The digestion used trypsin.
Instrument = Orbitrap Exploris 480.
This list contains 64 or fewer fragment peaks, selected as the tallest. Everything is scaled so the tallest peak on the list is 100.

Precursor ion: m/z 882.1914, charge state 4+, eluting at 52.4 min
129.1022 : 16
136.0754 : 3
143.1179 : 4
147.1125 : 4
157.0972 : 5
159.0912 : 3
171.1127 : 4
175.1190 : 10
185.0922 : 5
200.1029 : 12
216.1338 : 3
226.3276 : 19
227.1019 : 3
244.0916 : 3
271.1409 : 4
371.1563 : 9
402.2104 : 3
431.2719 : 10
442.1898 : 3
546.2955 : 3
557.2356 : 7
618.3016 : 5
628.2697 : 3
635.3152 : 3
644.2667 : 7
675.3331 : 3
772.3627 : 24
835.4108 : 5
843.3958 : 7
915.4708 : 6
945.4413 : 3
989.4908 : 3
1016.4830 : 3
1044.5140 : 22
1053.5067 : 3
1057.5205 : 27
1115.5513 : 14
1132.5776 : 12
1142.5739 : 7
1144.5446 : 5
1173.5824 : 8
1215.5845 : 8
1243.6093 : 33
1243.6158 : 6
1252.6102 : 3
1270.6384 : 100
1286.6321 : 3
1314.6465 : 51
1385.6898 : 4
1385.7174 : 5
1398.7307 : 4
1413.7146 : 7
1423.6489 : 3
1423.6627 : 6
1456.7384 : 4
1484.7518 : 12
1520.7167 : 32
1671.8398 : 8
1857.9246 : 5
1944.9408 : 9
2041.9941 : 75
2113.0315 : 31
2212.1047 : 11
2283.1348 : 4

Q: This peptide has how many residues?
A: The peptide is 34 residues long.

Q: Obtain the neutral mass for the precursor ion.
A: Evaluating 4 × (m/z − 1.00728) gives 3524.736 Da.

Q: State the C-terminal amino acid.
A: Arginine (R).

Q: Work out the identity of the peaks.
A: y1 = 175.1190 | y3 = 431.2719 | y4 = 546.2955 | y11 = 1173.5824 | y12 = 1270.6384 | y13 = 1398.7307 | y15 = 1671.8398 | y18 = 1944.9408 | y19 = 2041.9941 | y20 = 2113.0315 | y21 = 2212.1047 | y22 = 2283.1348 | b2 = 157.0972 | b6 = 618.3016 | b9 = 915.4708 | b10 = 1044.5140 | b11 = 1115.5513 | b12 = 1243.6093 | b13 = 1314.6465 | b14 = 1413.7146 | b15 = 1484.7518 | a2 = 129.1022 | a3 = 216.1338 | a14 = 1385.7174 | internal AV-CO = 143.1179 | internal AV = 171.1127 | internal PS = 185.0922 | internal AQ = 200.1029 | internal DQ = 244.0916 | internal AQA = 271.1409 | internal PSGE = 371.1563 | internal WSK = 402.2104 | internal PSGEW = 557.2356 | internal PSGEWS = 644.2667 | immonium W = 159.0912

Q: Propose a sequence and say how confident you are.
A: VGSSMRPSLEAQAVAPSGEWSKPPSGSAVEDQKR 0.99

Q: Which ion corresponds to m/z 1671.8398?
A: Assignment for m/z 1671.8398: y15, i.e. the last 15 residues (WSKPPSGSAVEDQKR), charge 1+.

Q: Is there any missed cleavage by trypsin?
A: Yes; the enzyme missed 1, after K33.

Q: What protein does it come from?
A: Protein bassoon (Bsn, O88778), residues 724 to 757.